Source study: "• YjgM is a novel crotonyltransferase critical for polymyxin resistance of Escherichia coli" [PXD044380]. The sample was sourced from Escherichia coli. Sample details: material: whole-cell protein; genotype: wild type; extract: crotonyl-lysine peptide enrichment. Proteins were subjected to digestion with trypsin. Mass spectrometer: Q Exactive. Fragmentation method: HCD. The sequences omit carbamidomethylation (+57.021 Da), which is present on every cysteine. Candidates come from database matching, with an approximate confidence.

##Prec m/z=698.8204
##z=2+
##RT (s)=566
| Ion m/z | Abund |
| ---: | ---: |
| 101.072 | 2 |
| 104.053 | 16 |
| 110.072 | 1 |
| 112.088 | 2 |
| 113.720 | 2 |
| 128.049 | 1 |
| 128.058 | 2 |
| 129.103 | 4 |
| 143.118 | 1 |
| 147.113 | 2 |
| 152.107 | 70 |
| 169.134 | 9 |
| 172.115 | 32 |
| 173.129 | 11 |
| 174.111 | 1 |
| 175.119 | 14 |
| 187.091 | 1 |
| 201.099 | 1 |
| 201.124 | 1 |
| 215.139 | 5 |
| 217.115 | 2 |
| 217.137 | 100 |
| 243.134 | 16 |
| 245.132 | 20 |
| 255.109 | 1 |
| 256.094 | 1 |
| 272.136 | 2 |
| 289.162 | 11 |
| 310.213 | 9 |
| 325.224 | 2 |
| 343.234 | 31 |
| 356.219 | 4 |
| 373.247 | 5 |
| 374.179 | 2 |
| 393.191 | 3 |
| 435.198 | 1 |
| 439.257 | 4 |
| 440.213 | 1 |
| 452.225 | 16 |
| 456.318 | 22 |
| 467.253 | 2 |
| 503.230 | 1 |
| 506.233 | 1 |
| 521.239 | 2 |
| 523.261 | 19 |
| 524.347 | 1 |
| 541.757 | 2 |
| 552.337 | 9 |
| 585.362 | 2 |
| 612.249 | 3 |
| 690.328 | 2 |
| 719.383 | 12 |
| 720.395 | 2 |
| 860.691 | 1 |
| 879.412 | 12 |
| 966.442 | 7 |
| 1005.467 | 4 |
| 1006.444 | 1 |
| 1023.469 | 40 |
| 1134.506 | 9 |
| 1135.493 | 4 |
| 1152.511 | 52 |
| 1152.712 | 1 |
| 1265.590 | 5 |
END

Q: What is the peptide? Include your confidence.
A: MIEGSCK[+68.0262]AYNR
How sure: secure
Competing matches: nothing close

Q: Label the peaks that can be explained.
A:
104.053  M immonium
112.088  R-NH3 immonium
175.119  y1+
215.139  int. IE-CO
217.137  a2+
243.134  int. IE
245.132  b2+
272.136  y2-NH3+
289.162  y2+
374.179  b3+
435.198  y3-NH3+
440.213  y6++
452.225  y3+
503.230  y8-H2O++
506.233  y4-NH3+
523.261  y4+
719.383  y5+
879.412  y6+
966.442  y7+
1005.467  y8-H2O+
1006.444  y8-NH3+
1023.469  y8+
1134.506  y9-H2O+
1135.493  y9-NH3+
1152.511  y9+
1265.590  y10+

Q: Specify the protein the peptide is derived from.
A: Formate acetyltransferase 1 (pflB, P09373), residues 118 to 128.

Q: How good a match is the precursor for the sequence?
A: The expected m/z is 698.8210, making the error -0.9 ppm.

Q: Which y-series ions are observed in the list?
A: y1, y2, y3, y4, y5, y6, y7, y8, y9 and y10.